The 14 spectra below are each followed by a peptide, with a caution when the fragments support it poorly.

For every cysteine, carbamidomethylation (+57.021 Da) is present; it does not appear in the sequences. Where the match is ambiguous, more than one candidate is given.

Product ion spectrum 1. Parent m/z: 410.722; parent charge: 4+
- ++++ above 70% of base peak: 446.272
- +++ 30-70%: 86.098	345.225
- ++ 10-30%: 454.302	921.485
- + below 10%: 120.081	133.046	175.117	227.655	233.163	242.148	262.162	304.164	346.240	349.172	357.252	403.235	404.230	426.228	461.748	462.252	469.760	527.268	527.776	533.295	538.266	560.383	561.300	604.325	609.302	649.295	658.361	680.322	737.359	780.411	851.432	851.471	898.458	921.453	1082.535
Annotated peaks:
86.098	imm. L/I
175.117	y1
242.148	b2
345.225	y3
446.272	y4
921.485	b9
Candidate: LQISHEAAACITGLR (confidence 90%)
Modified residues: only the fixed ones; Calculated mass: 1638.8512 Da; Share of listed intensity explained: 47%; Cleavages seen: 5 of 14

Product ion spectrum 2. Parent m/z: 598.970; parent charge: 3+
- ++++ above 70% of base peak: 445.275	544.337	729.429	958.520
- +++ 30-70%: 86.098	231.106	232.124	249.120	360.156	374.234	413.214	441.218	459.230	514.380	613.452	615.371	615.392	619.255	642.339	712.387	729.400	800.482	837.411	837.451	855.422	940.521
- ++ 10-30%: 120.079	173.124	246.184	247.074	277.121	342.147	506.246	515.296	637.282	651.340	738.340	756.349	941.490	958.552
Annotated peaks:
86.098	imm. L/I
120.079	imm. F
246.184	y2
249.120	a2
277.121	b2
360.156	b3-18
374.234	y4
445.275	y5
459.230	b4-18
544.337	y6
615.392	y7
619.255	b5-18
651.340	y14-17^2+
712.387	y8-17
729.429	y8
940.521	y11-18
941.490	y11-17
958.520	y11
Candidate: EFTVCSIGTANAVAGAVK (confidence 90%)
Modified residues: only the fixed ones; Calculated mass: 1793.8982 Da; Share of listed intensity explained: 54%; Cleavages seen: 8 of 17

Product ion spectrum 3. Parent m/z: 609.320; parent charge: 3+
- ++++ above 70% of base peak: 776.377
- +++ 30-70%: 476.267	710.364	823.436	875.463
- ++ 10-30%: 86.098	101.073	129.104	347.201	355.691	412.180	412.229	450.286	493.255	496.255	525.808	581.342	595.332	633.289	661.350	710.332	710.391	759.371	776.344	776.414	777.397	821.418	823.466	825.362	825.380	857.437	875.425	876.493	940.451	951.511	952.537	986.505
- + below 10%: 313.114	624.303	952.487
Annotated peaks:
86.098	imm. L/I
412.229	y6^2+
476.267	y7^2+
525.808	y8^2+
776.344	b6
823.466	y6
875.425	b7
951.511	y7
Candidate: IRQCSMVQNHRQLR (confidence 60%)

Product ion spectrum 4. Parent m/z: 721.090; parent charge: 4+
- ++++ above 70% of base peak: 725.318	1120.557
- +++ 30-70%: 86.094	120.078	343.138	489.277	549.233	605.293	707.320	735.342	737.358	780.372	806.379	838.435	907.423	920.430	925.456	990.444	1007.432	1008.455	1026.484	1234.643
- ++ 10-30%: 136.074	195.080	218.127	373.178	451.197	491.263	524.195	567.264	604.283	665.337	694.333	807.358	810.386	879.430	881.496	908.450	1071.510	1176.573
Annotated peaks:
86.094	imm. L/I
136.074	imm. Y
489.277	y4
725.318	b8
735.342	y6
806.379	y7
907.423	b10-18
920.430	y8
Candidate: GHADSVTGLSLSSEGSYLLSNAMDNTVR (confidence 60%)

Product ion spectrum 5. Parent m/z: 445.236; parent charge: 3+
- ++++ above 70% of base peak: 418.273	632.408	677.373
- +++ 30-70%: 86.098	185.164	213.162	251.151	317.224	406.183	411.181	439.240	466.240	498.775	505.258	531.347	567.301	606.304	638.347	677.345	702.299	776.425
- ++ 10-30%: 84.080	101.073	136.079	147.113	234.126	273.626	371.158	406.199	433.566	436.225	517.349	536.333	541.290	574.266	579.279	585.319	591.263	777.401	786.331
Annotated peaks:
84.080	imm. K-17
86.098	imm. L/I
147.113	y1
251.151	b2
317.224	y3
411.181	b3
418.273	y4
439.240	precursor-18^3+
531.347	y5
632.408	y6
702.299	b5
786.331	b6-17
Candidate: LHCYQTLTGIK (confidence 99%)
Modified residues: only the fixed ones; Calculated mass: 1332.6860 Da; Share of listed intensity explained: 37%; Cleavages seen: 7 of 10

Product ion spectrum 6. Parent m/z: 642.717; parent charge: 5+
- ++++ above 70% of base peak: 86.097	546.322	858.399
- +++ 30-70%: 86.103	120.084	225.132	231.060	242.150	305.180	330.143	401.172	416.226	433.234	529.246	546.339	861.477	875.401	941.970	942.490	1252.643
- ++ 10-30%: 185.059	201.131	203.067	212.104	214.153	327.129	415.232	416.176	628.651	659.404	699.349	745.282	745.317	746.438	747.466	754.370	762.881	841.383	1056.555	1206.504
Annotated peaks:
86.097	imm. L/I
203.067	a2
212.104	internal PN
214.153	internal LQ-28
231.060	b2
242.150	internal LQ
305.180	y3
327.129	internal DPN
401.172	b4
415.232	y4-18
416.176	internal AQTD
433.234	y4
546.322	y5
659.404	y6
746.438	y7
754.370	y14-17^2+
762.881	y14^2+
858.399	b8
861.477	y8
941.970	y17^2+
Candidate: DDVAQTDLLQIDPNFGSKEDFDSLLQSAK (confidence 90%)
Modified residues: none; Calculated mass: 3208.5412 Da; Share of listed intensity explained: 57%; Cleavages seen: 11 of 28

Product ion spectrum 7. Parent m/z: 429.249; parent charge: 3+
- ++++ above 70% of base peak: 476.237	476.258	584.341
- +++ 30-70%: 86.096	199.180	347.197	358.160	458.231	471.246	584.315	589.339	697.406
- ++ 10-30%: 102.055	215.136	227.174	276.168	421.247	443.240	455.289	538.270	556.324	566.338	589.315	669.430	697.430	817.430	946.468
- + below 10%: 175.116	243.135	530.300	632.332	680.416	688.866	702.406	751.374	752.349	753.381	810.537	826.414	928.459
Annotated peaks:
86.096	imm. L/I
102.055	imm. E
175.116	y1
199.180	a2
227.174	b2
276.168	y2
347.197	y3
458.231	y4-18
476.237	y4
556.324	a5
584.341	b5
589.339	y5
697.406	b6
702.406	y6
817.430	y7
928.459	y8-18
946.468	y8
Candidate: IIIEDLLEATR (confidence 99%)
Modified residues: none; Calculated mass: 1284.7289 Da; Share of listed intensity explained: 56%; Cleavages seen: 9 of 10

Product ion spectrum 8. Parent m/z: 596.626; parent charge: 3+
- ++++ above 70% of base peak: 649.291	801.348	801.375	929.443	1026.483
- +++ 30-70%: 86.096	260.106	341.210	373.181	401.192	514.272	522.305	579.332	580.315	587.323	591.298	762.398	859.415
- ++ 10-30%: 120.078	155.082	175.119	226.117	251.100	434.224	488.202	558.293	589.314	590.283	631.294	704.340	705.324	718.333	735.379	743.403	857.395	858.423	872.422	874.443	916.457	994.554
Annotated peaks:
86.096	imm. L/I
120.078	imm. F
155.082	internal PG
175.119	y1
226.117	internal PGA
260.106	b2
401.192	y7^2+
631.294	b5-18
649.291	b5
762.398	b6
801.375	y7
872.422	y8
916.457	b8
929.443	y9
1026.483	y10
Candidate: CVIFEIPGAPDDEAVR (confidence 90%)
Modified residues: only the fixed ones; Calculated mass: 1786.8560 Da; Share of listed intensity explained: 47%; Cleavages seen: 7 of 15

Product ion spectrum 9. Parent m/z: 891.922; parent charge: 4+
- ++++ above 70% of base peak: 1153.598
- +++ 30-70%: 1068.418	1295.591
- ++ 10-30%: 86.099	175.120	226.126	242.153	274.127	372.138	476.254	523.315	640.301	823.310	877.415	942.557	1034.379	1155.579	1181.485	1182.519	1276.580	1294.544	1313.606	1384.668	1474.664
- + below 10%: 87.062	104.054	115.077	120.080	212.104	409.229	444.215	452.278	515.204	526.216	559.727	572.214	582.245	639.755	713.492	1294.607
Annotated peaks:
86.099	imm. L/I
120.080	imm. F
175.120	y1
212.104	internal PN
242.153	internal QI
372.138	internal CPN
409.229	y3
582.245	b11-18^2+
1068.418	b10
1153.598	y9
1181.485	b11
1276.580	b12-18
1294.544	b12
1295.591	y10-18
1313.606	y10
1384.668	y11
Candidate: EATDDGHNNNLLPQIIQCFACPNCFLLFSR (confidence 60%)

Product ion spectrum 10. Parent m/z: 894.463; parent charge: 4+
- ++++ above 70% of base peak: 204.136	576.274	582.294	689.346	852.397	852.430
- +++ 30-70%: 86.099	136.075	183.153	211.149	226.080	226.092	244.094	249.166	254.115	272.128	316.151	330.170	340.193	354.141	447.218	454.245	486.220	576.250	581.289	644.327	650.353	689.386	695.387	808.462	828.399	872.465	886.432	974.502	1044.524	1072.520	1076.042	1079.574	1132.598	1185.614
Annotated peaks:
136.075	imm. Y
204.136	y2
272.128	b3-18
316.151	y3-17
447.218	y4
486.220	b5-18
576.274	y5
582.294	internal PIENQ
689.346	y6
852.397	y7
1076.042	y17^2+
Candidate: TSTVDLPIENQLLWQIDREMLNLYIENEGK (confidence 60%)

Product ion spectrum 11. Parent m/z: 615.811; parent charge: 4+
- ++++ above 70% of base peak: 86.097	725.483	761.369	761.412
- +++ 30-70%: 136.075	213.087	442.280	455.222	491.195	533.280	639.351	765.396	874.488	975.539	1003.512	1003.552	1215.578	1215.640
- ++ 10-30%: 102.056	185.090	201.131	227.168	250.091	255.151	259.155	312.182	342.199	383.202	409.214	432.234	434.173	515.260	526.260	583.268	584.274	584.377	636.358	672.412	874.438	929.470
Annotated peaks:
86.097	imm. L/I
102.056	imm. E
342.199	internal IDI
432.234	b3
434.173	y4
491.195	y5
533.280	b4
874.488	b7
1003.512	b8
1215.578	b10
Candidate: RFQTIDIEPDIEALLSQGPSCA (confidence 90%)
Modified residues: only the fixed ones; Calculated mass: 2459.2002 Da; Share of listed intensity explained: 25%; Cleavages seen: 7 of 21

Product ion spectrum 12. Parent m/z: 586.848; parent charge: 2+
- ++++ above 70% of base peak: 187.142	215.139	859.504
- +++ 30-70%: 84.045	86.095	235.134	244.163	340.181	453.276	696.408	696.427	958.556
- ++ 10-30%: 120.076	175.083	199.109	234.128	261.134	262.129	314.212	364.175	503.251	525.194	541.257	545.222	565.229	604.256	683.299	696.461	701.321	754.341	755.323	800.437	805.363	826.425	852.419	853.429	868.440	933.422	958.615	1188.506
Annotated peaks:
84.045	imm. E-18
86.095	imm. L/I
187.142	a2
215.139	b2
244.163	y2
314.212	b3
503.251	internal YPLE
696.427	y6
859.504	y7
958.556	y8
Candidate: TLVYPLELPK (confidence 90%)
Modified residues: none; Calculated mass: 1171.6853 Da; Share of listed intensity explained: 45%; Cleavages seen: 4 of 9

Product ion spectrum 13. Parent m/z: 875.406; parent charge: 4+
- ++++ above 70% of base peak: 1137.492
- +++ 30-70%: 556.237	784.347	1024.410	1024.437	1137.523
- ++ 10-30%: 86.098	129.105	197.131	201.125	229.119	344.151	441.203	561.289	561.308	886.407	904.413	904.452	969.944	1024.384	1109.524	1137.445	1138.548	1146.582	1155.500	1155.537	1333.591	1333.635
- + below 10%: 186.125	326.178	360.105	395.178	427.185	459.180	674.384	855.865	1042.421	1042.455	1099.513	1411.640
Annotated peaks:
86.098	imm. L/I
360.105	internal EDD
395.178	b3-18
561.289	y5
674.384	y6
855.865	b15^2+
886.407	y8-18
904.413	y8
1024.410	b9-18
1042.421	b9
1137.492	b10-18
1155.500	b10
1333.635	b12-18
Candidate: EPWDGRDGELPVEDDIDLSDVELDDLGKDEL (confidence 60%)

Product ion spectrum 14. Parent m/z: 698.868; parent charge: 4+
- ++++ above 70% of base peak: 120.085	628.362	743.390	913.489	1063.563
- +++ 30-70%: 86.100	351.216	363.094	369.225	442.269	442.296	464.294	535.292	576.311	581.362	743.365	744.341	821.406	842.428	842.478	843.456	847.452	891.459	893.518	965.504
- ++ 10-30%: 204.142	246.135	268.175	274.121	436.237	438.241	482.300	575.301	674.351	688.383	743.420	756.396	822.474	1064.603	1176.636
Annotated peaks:
438.241	y4
575.301	y5
581.362	b6
688.383	y6
822.474	b9
893.518	b10
1063.563	y9
1176.636	y10
Candidate: VPGLTLPSGAFSDCLTIVEFLHSFGK (confidence 90%)
Modified residues: only the fixed ones; Calculated mass: 2791.4255 Da; Share of listed intensity explained: 19%; Cleavages seen: 8 of 25

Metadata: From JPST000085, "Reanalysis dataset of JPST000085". Source organism: Homo sapiens. Deep single-shot proteome profiling of a human induced pluripotent stem cell line using a two-meter monolithic silica C18 capillary column without prefractionation. There are no experimental groups; runs appear to be repeated analyses of three samples. Protein digestion was performed with trypsin. Instrument = TripleTOF 5600.